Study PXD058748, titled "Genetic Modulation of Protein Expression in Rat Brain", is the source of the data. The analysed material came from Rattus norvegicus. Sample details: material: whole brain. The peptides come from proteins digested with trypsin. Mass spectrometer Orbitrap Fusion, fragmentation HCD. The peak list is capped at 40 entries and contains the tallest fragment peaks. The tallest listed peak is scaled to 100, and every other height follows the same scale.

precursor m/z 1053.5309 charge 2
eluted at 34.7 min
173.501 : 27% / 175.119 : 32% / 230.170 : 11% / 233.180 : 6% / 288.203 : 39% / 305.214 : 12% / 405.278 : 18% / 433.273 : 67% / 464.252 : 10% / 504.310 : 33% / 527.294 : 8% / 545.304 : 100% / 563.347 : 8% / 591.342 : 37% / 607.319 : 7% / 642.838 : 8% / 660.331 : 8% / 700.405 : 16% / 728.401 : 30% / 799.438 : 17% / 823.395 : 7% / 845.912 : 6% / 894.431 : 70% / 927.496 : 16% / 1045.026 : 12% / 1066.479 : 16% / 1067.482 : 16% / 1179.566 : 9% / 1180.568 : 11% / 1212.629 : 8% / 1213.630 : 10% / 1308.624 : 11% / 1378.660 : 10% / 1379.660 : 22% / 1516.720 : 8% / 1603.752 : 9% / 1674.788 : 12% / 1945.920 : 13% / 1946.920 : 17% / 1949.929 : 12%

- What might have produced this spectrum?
  (tmtpro)-QASHAQLGDAYDQEIR (99%)

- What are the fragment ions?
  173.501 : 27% [?] / 175.119 : 32% [y1] / 230.170 : 11% [?] / 233.180 : 6% [?] / 288.203 : 39% [y2] / 305.214 : 12% [cleaved tag] / 405.278 : 18% [a1] / 433.273 : 67% [b1] / 464.252 : 10% [?] / 504.310 : 33% [b2] / 527.294 : 8% [y4-H2O] / 545.304 : 100% [y4] / 563.347 : 8% [a3] / 591.342 : 37% [b3] / 607.319 : 7% [?] / 642.838 : 8% [?] / 660.331 : 8% [y5] / 700.405 : 16% [a4] / 728.401 : 30% [b4] / 799.438 : 17% [b5] / 823.395 : 7% [y6] / 845.912 : 6% [?] / 894.431 : 70% [y7] / 927.496 : 16% [b6] / 1045.026 : 12% [precursor-NH3 2+] / 1066.479 : 16% [y9] / 1067.482 : 16% [y9 isotope] / 1179.566 : 9% [y10] / 1180.568 : 11% [y10 isotope] / 1212.629 : 8% [b9] / 1213.630 : 10% [b9 isotope] / 1308.624 : 11% [?] / 1378.660 : 10% [y12] / 1379.660 : 22% [?] / 1516.720 : 8% [?] / 1603.752 : 9% [?] / 1674.788 : 12% [?] / 1945.920 : 13% [?] / 1946.920 : 17% [?] / 1949.929 : 12% [?]